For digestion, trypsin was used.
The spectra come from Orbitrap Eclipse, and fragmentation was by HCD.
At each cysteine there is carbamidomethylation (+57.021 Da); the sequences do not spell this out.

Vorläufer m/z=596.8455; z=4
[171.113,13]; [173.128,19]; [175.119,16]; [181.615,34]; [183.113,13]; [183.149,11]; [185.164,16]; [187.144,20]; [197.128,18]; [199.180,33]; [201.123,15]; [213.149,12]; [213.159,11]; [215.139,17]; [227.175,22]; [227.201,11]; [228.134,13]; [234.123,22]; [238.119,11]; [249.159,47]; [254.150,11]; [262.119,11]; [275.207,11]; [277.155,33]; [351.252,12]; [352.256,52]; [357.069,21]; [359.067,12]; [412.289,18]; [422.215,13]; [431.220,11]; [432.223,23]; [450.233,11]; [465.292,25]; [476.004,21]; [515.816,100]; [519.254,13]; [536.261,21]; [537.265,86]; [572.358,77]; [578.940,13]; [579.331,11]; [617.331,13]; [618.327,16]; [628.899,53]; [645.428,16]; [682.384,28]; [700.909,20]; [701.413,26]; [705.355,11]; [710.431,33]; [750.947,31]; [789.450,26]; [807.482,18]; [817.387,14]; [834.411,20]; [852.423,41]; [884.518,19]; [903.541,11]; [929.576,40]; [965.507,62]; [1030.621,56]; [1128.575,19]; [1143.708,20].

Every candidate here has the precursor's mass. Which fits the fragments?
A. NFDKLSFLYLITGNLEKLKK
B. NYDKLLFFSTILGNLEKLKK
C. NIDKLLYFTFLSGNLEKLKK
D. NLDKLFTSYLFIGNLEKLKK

It is A, NFDKLSFLYLITGNLEKLKK. Series b and y, matched ions: 16 for A, 6 for B, 5 for C and 5 for D.

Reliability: high, 99%
Ion assignments: {"515.816": "y9++", "572.358": "y10++", "965.507": "b8", "1030.621": "y9", "628.899": "y11++", "249.159": "internal-LY-CO", "852.423": "b7", "929.576": "y8", "199.180": "internal-LI-CO", "277.155": "internal-LY", "710.431": "y12++", "465.292": "y8++", "234.123": "a2", "227.175": "internal-LI", "187.144": "internal-IT-CO", "834.411": "b7-H2O", "1143.708": "y10", "173.128": "internal-LS-CO", "1128.575": "b9", "197.128": "internal-IT-H2O", "215.139": "internal-IT", "618.327": "b5", "645.428": "y5", "201.123": "internal-LS", "183.113": "internal-LS-H2O", "228.134": "internal-NL", "705.355": "b6", "275.207": "y2", "262.119": "b2"}